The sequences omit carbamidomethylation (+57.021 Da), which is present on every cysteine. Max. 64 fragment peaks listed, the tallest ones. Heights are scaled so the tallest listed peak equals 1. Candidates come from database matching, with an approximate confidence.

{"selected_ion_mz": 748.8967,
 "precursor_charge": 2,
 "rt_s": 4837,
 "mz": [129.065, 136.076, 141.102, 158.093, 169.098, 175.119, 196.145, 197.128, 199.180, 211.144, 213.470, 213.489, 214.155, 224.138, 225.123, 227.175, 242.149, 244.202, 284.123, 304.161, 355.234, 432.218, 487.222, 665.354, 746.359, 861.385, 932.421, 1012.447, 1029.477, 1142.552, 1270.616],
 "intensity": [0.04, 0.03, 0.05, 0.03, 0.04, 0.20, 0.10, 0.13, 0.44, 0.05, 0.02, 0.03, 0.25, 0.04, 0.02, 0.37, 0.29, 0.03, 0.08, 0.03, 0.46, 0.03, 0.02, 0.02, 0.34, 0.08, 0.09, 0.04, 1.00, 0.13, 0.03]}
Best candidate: LLQLPADWQQER [high, 99%]
Monoisotopic mass: 1495.7783 Da | Precursor mass error: +0.3 ppm | Explained intensity: 89% | Bonds covered: 9 of 11 | Neutral mass: 1495.779 Da | Order not shown by the fragments: W8-Q9
Interpreted peaks:
  141.10 internal PA-CO
  158.09 y1-NH3
  169.10 internal PA
  175.12 y1
  199.18 a2
  211.14 internal LP
  214.16 internal LQ-CO
  227.18 b2
  242.15 internal LQ
  284.12 internal PAD
  304.16 y2
  355.23 b3
  432.22 y3
  746.36 y5
  861.39 y6
  932.42 y7
  1012.45 y8-NH3
  1029.48 y8
  1142.55 y9
  1270.62 y10

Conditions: Material from Microbacterium sp. LEw-1055 was analysed. The sample: strain: Viu22. The sample was digested using trypsin. The spectra were recorded on Q Exactive HF.